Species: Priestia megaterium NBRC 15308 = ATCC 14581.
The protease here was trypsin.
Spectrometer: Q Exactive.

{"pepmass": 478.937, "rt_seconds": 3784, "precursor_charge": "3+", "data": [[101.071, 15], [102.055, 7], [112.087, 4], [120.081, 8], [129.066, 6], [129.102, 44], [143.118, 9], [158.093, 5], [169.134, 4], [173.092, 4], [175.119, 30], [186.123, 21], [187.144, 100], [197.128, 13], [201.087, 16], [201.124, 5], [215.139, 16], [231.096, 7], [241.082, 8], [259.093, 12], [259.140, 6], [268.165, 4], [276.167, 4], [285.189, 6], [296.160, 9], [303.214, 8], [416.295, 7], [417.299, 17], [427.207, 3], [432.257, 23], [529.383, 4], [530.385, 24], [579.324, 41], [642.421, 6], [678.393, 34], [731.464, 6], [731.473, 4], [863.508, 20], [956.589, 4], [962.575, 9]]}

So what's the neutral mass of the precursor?
By the relation M = (m/z − 1.00728) × 3, M is 1433.789 Da.

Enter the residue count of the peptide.
It has 13 residues.

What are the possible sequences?
TLEEVGKVFGVTR (0.99)

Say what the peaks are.
175.119 is y1; 276.167 is y2; 432.257 is y4; 579.324 is y5; 678.393 is y6; 863.508 is y8; 962.575 is y9; 215.139 is b2; 158.093 is y1-NH3; 259.140 is y2-NH3; 197.128 is b2-H2O; 187.144 is a2; 186.123 is internal GK; 201.124 is internal VT; 231.096 is internal EE-CO; 241.082 is internal EE-H2O; 259.093 is internal EE; 285.189 is internal VGK; 102.055 is imm E; 112.087 is imm R-NH3; 120.081 is imm F

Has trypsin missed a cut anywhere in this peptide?
The peptide has 1, after K7.

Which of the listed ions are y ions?
y1, y2, y4, y5, y6, y8 and y9.

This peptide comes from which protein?
RNA polymerase sigma factor SigA (sigA, A0A0B6A8R2), residues 337 to 349.

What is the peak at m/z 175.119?
m/z 175.119 corresponds to y1, i.e. the last residue (R), charge 1+.